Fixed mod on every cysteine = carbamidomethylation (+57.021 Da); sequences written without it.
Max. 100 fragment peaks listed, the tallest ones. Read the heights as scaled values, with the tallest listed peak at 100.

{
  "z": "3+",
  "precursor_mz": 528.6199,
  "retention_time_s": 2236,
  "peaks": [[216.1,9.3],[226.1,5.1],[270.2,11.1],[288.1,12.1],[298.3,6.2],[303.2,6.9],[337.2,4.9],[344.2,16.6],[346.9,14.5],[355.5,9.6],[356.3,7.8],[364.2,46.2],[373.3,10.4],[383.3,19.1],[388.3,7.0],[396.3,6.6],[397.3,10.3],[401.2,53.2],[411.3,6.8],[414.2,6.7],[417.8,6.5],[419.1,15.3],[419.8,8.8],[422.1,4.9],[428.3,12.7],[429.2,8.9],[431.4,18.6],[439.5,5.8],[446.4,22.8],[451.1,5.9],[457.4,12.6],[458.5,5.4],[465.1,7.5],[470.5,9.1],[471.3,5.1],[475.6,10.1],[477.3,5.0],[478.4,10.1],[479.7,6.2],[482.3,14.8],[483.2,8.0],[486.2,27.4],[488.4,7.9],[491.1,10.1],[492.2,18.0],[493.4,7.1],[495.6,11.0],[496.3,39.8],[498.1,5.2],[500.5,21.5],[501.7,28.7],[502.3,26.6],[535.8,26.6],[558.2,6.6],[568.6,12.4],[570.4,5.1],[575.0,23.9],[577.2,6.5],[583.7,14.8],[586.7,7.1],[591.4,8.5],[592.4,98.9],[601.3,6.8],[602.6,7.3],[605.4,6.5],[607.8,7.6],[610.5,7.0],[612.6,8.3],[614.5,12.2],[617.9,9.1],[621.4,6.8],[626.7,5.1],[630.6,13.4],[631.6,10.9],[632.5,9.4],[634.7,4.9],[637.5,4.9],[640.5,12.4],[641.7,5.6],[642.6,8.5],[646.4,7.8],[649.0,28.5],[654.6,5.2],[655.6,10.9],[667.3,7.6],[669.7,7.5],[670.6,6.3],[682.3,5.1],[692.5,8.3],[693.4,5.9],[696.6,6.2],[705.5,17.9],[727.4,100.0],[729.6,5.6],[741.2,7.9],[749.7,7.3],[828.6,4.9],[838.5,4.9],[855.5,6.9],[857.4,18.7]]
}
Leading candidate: SSLIISQQPQAQQR
Assignment confidence: 99%
Alternative assignments: none
Modifications: none | Share of listed intensity explained: 44% | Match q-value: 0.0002 | Protein's organism: Mus musculus | Neutral mass: 1582.838 Da
Fragment matches:
- 270.2: b3-H2O+
- 288.1: b3+
- 303.2: y2+
- 364.2: y6++
- 383.3: b4-H2O+
- 401.2: b4+
- 428.3: y7++
- 431.4: y3+
- 492.2: y8++
- 496.3: b5-H2O+
- 502.3: y4+
- 535.8: y9++
- 592.4: y10++
- 601.3: b6+
- 649.0: y11++
- 705.5: y12++ or b13++
- 727.4: y6+
- 729.6: b7+
- 855.5: y7+
- 857.4: b8+

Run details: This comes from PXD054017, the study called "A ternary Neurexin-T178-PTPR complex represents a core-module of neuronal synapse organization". The study's record names Mus musculus and Rattus norvegicus. Sample conditions: material: brain membrane fraction; treatment: affinity purification with anti-NRX1A; method: Orbitrap Elite, CID top10. The digestion used trypsin. Fragmentation method: CID. Expect fragment mass errors of up to 0.5 m/z.